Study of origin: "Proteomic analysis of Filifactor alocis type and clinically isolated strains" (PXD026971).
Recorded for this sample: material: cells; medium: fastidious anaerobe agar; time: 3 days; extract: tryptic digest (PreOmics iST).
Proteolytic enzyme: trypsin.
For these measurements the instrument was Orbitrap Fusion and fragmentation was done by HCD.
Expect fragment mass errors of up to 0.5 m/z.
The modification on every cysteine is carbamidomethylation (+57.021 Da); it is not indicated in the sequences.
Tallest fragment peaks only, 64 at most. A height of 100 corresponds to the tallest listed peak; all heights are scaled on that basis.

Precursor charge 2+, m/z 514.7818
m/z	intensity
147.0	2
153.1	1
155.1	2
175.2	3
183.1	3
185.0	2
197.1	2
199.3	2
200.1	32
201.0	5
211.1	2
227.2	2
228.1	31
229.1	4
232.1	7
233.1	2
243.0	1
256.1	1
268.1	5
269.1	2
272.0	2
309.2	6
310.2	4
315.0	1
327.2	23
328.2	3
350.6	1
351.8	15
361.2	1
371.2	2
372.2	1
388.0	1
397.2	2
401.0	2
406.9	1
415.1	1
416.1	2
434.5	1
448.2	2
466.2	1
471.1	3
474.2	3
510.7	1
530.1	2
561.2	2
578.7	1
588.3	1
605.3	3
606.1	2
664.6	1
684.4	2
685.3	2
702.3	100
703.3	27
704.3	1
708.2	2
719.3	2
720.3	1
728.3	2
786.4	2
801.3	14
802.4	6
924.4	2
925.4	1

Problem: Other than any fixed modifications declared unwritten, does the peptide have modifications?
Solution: Negative.

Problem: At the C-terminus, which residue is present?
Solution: Arginine, i.e. R.

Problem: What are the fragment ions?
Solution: y1+ +R at 175.2, y2+ +G at 232.1, y4+ +LE at 474.2, y5+ +M at 605.3, y6+ +P at 702.3, y6++ at 351.8, y7+ +V at 801.3, b2+ +NL at 228.1, b3+ +V at 327.2, y6-H2O+ at 684.4, b2-NH3+ at 211.1, b3-H2O+ at 309.2, a2+ at 200.1, y6+ isotope at 703.3, y7+ isotope at 802.4

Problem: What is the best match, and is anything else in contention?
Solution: NLVPMLEGR
Chance of being right: 99%

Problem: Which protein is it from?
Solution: dCTP deaminase, dUMP-forming (dcd, D6GRA0), residues 90 to 98.

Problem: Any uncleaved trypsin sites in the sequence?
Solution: No.